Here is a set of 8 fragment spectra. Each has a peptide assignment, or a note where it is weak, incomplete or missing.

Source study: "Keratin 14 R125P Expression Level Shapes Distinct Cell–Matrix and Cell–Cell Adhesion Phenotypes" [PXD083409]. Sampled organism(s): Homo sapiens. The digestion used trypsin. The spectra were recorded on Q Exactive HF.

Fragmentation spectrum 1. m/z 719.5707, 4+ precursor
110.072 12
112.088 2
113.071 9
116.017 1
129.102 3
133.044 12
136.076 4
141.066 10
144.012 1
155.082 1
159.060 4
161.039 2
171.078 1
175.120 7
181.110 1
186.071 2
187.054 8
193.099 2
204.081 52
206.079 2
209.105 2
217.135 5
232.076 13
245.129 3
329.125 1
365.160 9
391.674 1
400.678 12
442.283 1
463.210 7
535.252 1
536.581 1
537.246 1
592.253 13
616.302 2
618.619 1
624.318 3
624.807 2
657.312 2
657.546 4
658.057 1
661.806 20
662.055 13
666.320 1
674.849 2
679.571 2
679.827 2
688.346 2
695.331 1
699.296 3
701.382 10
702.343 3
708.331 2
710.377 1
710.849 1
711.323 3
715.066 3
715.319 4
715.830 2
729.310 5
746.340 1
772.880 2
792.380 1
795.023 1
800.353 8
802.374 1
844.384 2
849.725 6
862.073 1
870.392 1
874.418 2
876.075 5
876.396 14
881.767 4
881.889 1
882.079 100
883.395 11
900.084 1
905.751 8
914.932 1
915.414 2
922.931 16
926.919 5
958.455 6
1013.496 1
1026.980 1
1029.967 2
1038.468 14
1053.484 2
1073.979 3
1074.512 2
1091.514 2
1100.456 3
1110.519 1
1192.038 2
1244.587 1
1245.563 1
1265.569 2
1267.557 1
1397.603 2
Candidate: C[Carbamidomethyl]APFYNNRPW[Oxidation]RPAEGQDAHEC[Carbamidomethyl]QR, probability 45%; or C[Carbamidomethyl]APFYNNRP[Oxidation]WRPAEGQDAHEC[Carbamidomethyl]QR, probability 40%
Precursor neutral mass: 2874.254 Da
Peak annotations under the best match: 882.08 y21+++ | 204.08 a2 | 661.81 y21++++ | 1038.47 b17++ | 662.06 y21++++ 13C | 592.25 y4 | 232.08 b2 | 400.68 y6++ | 110.07 imm(H) | 133.04 a1 | 365.16 y5++ | 800.35 y6 | 905.75 y22+++ | 463.21 y3 | 175.12 y1 | 849.73 y20+++ | 729.31 y5 | 217.14 int. PF-CO | 926.92 y15++ | 136.08 imm(Y) | 715.32 prec-NH3++++ | 699.30 y12++ | 245.13 int. PF | 1073.98 b18++ | 715.07 prec-H2O++++ | 1100.46 y9 | 1192.04 y19-NH3++ | 1029.97 b17-NH3++ | 209.11 int. AH | 1397.60 y12 | 1053.48 y17-NH3++ | 708.33 y17+++ | 112.09 imm(R-NH3) | 1265.57 y20-NH3++ | 181.11 int. AH-CO | 746.34 y18+++ | 391.67 y6-H2O++ | 792.38 int. PFYNNR | 329.13 b3

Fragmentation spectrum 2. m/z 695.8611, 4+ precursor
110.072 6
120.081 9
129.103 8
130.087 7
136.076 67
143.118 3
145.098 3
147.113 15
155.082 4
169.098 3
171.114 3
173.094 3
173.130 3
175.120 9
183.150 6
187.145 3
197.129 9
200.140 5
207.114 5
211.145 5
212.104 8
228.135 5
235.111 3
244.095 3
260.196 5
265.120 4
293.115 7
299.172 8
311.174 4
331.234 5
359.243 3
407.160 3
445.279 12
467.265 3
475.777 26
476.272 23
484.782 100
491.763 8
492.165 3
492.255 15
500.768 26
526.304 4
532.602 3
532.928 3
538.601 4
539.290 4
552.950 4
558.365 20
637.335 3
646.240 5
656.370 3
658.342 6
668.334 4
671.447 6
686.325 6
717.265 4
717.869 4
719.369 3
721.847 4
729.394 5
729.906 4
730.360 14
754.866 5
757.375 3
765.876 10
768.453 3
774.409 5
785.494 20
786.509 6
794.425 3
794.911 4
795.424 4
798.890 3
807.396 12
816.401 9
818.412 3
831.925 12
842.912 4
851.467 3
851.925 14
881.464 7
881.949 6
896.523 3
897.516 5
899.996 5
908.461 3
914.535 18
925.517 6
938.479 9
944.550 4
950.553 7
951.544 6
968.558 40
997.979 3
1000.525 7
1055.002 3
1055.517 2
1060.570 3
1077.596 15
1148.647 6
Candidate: NASGDELVRC[Carbamidomethyl]AVDAATAYENILNAIK picked at isotope +2, probability 80%; or N[Deamidated]ASGDELVRC[Carbamidomethyl]AVDAATAYENILNAIK picked at isotope +1, probability 10%
Precursor neutral mass: 2779.415 Da (M+2 peak)
Peak annotations under the best match: 136.08 imm(Y) | 785.49 y7 | 558.37 y5 | 914.54 y8 | 147.11 y1 | 1077.60 y9 | 445.28 y4 | 129.10 y1-H2O | 299.17 int. LNA | 130.09 y1-NH3 | 671.45 y6 | 1148.65 y10 | 897.52 y8-NH3 | 260.20 y2 | 331.23 y3 | 794.91 y15-NH3++ | 539.29 y9++ | 896.52 y8-H2O | 1060.57 y9-NH3 | 768.45 y7-NH3 | 407.16 int. YEN | 794.43 y15-H2O++

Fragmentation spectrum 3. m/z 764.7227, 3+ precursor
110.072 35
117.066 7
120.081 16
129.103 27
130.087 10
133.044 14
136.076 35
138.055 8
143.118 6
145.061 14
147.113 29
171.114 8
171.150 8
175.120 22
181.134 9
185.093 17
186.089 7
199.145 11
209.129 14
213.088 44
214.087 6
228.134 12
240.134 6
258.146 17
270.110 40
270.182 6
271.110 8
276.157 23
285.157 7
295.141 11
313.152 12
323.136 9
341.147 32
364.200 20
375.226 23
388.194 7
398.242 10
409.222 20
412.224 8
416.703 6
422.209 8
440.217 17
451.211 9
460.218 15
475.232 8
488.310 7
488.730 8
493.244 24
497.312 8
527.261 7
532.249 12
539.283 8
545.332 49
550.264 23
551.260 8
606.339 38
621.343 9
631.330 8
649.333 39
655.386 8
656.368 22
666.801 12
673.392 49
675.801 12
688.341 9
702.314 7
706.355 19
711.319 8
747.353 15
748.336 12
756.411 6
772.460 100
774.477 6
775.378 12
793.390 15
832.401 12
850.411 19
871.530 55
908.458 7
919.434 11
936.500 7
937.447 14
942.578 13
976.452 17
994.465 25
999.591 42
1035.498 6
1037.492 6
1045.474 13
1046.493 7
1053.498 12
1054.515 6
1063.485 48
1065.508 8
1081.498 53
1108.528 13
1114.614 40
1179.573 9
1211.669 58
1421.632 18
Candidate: [Acetyl]-ALHEGVGSGSGSPDGAVVQGLVEK, probability 75%
Precursor neutral mass: 2291.146 Da
Peak annotations: 772.46 y7 | 1211.67 y12 | 871.53 y8 | 1081.50 b12 | 545.33 y5 | 673.39 y6 | 1063.49 b12-H2O | 213.09 int. PD | 999.59 y10 | 270.11 int. PDG | 1114.61 y11 | 649.33 b6 | 606.34 y12++ | 110.07 imm(H) | 341.15 int. PDGA | 147.11 y1 | 129.10 y1-H2O | 994.47 b11 | 493.24 b4 | 375.23 y3 | 276.16 y2 | 550.26 b5 | 656.37 y6-NH3 | 364.20 b3 | 706.36 b7 | 850.41 b9 | 1421.63 b16 | 258.15 y2-H2O | 440.22 int. PDGAV | 976.45 b11-H2O | 185.09 int. SP | 460.22 b10-H2O++ | 793.39 b8 | 209.13 b2-H2O | 937.45 b10 | 145.06 int. GS | 832.40 b9-H2O | 228.13 int. VQ | 1053.50 a12 | 775.38 b8-H2O | 532.25 b5-H2O | 666.80 b15-H2O++ | 675.80 b15++ | 919.43 b10-H2O | 199.15 a2 | 130.09 y1-NH3 | 398.24 int. AVVQ | 688.34 b7-H2O | 621.34 a6 | 488.73 b11-H2O++ | 475.23 b4-H2O | 171.11 int. AV | 631.33 b6-H2O | 539.28 int. PDGAVV | 711.32 b16++ | 655.39 y6-H2O | 702.31 b16-H2O++ | 285.16 int. VQG | 117.07 int. GS-CO | 186.09 int. QG | 488.31 y4 | 388.19 b8-H2O++ | 416.70 b9-H2O++ | 143.12 int. AV-CO | 270.18 int. AVV

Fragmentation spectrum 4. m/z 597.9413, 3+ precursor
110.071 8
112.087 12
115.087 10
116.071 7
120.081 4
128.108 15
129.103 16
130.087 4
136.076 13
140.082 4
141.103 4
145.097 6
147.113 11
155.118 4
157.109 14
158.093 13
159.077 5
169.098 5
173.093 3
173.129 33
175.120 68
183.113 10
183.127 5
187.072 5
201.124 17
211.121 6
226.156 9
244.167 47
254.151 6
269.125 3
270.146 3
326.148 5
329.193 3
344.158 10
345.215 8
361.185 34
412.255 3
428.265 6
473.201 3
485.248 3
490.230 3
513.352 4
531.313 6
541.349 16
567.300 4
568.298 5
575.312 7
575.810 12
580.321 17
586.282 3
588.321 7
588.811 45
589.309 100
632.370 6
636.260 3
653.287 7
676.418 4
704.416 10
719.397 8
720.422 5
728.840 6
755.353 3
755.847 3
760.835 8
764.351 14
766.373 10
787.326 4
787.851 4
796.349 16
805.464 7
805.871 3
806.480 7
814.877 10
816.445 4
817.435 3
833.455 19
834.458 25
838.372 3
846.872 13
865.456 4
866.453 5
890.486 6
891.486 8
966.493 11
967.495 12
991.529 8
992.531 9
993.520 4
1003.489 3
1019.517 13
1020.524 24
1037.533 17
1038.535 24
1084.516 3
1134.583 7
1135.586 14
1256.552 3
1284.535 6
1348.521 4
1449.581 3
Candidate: none found
Precursor neutral mass: 1790.802 Da

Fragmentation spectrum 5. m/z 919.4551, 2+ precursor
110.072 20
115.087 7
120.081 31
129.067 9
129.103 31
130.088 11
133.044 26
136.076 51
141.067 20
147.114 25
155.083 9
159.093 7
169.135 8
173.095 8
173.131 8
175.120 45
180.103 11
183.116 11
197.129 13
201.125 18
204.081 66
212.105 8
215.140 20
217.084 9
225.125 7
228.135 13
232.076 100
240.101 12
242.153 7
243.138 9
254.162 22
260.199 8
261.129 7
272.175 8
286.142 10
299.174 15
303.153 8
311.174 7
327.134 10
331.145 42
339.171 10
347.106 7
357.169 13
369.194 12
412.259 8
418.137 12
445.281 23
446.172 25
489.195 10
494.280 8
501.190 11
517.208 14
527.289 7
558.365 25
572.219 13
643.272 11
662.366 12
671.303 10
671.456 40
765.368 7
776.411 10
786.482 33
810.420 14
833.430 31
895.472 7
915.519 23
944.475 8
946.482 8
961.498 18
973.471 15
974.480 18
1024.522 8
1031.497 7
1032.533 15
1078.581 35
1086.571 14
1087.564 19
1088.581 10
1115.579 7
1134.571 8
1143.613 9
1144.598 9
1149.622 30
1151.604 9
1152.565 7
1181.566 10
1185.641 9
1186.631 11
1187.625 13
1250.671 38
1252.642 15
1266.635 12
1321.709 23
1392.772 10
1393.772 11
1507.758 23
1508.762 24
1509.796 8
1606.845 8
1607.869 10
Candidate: C[Carbamidomethyl]AVDAATAYEN[Deamidated]ILNAIK, probability 99%
Mods: carbamidomethylation on C1 and deamidation on N11; Precursor neutral mass: 1836.896 Da; Order not shown by the fragments: C1-A2, N14-A15
Peak annotations: 232.08 b2 | 204.08 a2 | 136.08 imm(Y) | 331.15 b3 | 671.46 y6 | 1250.67 y11 | 1078.58 y9 | 786.48 y7 | 129.10 y1-H2O | 1149.62 y10 | 133.04 a1 | 446.17 b4 | 147.11 y1 | 558.37 y5 | 1508.76 y14 13C | 1507.76 y14 | 1321.71 y12 | 445.28 y4 | 915.52 y8 | 299.17 int. LNA | 517.21 b5 | 228.14 int. LN | 130.09 y1-NH3 | 286.14 int. AVD | 155.08 int. AT-H2O | 412.26 int. ILNA | 173.10 int. AT | 260.20 y2 | 303.15 a3 | 1606.85 y15

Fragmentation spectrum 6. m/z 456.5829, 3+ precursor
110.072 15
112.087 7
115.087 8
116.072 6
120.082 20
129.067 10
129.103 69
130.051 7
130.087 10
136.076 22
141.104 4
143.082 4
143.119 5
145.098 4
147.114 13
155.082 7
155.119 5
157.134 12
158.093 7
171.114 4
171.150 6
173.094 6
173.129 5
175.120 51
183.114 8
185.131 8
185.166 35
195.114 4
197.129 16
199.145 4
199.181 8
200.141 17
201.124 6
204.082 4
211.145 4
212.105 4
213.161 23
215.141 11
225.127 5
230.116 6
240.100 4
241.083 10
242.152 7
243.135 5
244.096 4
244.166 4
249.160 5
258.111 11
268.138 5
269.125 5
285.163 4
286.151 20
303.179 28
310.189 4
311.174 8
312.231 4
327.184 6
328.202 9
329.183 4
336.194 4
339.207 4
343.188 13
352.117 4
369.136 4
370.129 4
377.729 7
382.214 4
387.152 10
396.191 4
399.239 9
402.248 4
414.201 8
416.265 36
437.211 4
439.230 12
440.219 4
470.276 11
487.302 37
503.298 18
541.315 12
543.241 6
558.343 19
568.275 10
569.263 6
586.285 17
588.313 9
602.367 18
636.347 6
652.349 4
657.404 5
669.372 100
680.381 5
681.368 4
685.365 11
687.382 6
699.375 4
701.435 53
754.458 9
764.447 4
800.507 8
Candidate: AKQEELE[Dehydrated]AALQR, probability 85%
Mods: dehydration on E7; Precursor neutral mass: 1366.727 Da; Order not shown by the fragments: A1-K2
Peak annotations: 669.37 y6 | 175.12 y1 | 487.30 y4 | 416.27 y3 | 303.18 y2 | 286.15 y2-NH3 | 558.34 y5 | 586.29 b5 | 200.14 b2 | 541.32 y5-NH3 | 439.23 b4-H2O | 470.28 y4-NH3 | 387.15 int. QEE | 568.28 b5-H2O | 399.24 y3-NH3 | 588.31 b11-H2O++ | 328.20 b3 | 311.17 b3-NH3 | 183.11 b2-NH3 | 112.09 imm(R-NH3) | 158.09 y1-NH3 | 569.26 b5-NH3 | 681.37 b6-H2O | 652.35 y6-NH3 | 699.38 b6 | 440.22 b4-NH3 | 764.45 y7-H2O | 310.19 b3-H2O

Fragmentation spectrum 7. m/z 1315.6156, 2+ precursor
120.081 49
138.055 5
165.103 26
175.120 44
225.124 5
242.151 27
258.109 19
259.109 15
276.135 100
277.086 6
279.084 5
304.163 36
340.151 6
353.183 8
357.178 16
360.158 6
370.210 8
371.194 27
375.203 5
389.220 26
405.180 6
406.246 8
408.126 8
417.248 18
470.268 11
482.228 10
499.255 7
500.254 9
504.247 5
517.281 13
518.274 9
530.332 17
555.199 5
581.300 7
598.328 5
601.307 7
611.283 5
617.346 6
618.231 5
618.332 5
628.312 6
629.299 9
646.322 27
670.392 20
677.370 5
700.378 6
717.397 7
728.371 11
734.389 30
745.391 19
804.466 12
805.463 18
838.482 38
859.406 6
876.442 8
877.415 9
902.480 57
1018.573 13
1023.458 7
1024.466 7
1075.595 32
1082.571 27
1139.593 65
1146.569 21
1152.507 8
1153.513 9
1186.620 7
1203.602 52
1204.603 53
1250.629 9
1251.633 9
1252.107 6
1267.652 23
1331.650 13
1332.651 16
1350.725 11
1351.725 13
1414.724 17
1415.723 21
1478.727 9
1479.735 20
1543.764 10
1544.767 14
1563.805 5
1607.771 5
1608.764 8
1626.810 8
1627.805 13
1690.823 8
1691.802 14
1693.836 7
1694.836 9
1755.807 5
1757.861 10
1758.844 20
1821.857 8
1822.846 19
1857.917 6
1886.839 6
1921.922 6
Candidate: FQLQEVMM[Oxidation]EFQGPM[Dioxidation]PAGMLIER, probability 60%; or FQLQEVMM[Oxidation]EFQGPMPAGM[Dioxidation]LIER, probability 25%
Precursor neutral mass: 2629.217 Da
Peak annotations under the best match: 276.14 b2 | 1204.60 y11 13C | 1203.60 y11 | 120.08 imm(F) | 175.12 y1 | 304.16 y2 | 371.19 int. LQE | 646.32 b5 | 389.22 b3 | 1146.57 y10 | 745.39 b6 | 417.25 y3 | 530.33 y4 | 357.18 int. QEV | 1332.65 y12 13C | 259.11 b2-NH3 | 1331.65 y12 | 517.28 b4 | 728.37 b6-NH3 | 1478.73 y13 | 1153.51 b9 13C | 629.30 b5-NH3 | 500.25 b4-NH3 | 353.18 int. LQE-H2O | 1608.76 y14 13C | 1152.51 b9 | 408.13 int. MM[Oxidation]E | 370.21 int. QLQ | 499.26 int. QLQE | 717.40 a6 | 859.41 b7-NH3 | 700.38 y6-H2O | 405.18 int. EFQ | 360.16 int. EVM | 628.31 b5-H2O | 1607.77 y14 | 555.20 int. MM[Oxidation]EF

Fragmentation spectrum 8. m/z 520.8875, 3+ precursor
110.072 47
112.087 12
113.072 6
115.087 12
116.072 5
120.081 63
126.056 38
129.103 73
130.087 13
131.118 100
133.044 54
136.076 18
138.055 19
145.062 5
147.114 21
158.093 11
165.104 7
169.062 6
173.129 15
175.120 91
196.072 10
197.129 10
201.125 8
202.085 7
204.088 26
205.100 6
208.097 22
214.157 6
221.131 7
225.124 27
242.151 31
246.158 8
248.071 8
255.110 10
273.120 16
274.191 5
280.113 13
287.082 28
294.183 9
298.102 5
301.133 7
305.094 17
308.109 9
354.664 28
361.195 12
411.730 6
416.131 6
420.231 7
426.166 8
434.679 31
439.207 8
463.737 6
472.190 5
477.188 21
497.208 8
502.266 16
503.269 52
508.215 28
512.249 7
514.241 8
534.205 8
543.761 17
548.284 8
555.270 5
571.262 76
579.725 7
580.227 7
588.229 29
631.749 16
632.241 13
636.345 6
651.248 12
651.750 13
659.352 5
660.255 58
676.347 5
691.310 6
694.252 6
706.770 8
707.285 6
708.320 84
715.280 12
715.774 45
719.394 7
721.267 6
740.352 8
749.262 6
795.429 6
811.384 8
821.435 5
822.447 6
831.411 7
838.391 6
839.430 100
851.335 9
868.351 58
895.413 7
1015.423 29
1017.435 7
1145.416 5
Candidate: LQGSC[Carbamidomethyl]FC[Carbamidomethyl]HGH[Oxidation]ADR, probability 70%
Precursor neutral mass: 1559.641 Da
Peak annotations: 175.12 y1 | 708.32 y6 | 571.26 y5 | 120.08 imm(F) | 660.26 y11++ | 868.35 y7 | 133.04 imm(C(cam)) | 110.07 imm(H) | 715.77 y12-NH3++ | 434.68 y7++ | 242.15 b2 | 1015.42 y8 | 588.23 y9++ | 354.66 y6++ | 508.22 y8++ | 287.08 int. GSC[Carbamidomethyl]-H2O | 225.12 b2-NH3 | 305.09 int. GSC[Carbamidomethyl] | 273.12 y2-NH3 | 631.75 y10++ | 280.11 int. C[Carbamidomethyl]F-CO | 651.75 y11-NH3++ | 651.25 y11-H2O++ | 715.28 y12-H2O++ | 112.09 imm(R-NH3) | 158.09 y1-NH3 | 308.11 int. C[Carbamidomethyl]F | 426.17 y7-NH3++ | 514.24 y4 | 497.21 y4-NH3 | 248.07 int. SC[Carbamidomethyl] | 214.16 a2 | 145.06 int. GS